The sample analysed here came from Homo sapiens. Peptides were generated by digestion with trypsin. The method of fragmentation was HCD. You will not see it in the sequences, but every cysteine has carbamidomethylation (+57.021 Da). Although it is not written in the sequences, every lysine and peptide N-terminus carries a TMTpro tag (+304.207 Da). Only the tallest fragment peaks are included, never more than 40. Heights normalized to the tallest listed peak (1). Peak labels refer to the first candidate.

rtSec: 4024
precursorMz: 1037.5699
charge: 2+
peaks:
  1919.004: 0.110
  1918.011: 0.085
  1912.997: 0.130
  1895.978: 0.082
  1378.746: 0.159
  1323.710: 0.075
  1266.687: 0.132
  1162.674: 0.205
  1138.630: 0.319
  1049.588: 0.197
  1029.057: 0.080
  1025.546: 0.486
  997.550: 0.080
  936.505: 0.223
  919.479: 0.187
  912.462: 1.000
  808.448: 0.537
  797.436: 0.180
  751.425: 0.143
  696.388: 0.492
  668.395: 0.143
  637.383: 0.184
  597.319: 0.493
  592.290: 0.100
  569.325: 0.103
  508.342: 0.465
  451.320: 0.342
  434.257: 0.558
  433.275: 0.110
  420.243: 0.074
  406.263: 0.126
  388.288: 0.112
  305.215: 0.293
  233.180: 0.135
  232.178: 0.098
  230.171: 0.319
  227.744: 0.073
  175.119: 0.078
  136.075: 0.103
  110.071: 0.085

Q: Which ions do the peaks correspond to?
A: 136.075 [imm Y], 305.215 [cleaved tag], 406.263 [a1], 434.257 [b1], 451.320 [y1], 508.342 [y2], 569.325 [a2], 597.319 [b2], 637.383 [y3], 668.395 [a3], 696.388 [b3], 751.425 [y4], 797.436 [b4], 808.448 [y5], 912.462 [b5], 919.479 [y6-NH3], 936.505 [y6], 997.550 [a6], 1025.546 [b6], 1029.057 [p-NH3++], 1049.588 [y7], 1138.630 [b7], 1162.674 [y8], 1266.687 [b8], 1323.710 [b9], 1378.746 [y10]

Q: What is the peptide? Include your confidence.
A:
- EYVTDLLQGNEGK, probability 0.99

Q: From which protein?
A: Activating signal cointegrator 1 (TRIP4, Q15650), residues 47 to 59.

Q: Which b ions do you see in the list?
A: b1, b2, b3, b4, b5, b6, b7, b8 and b9.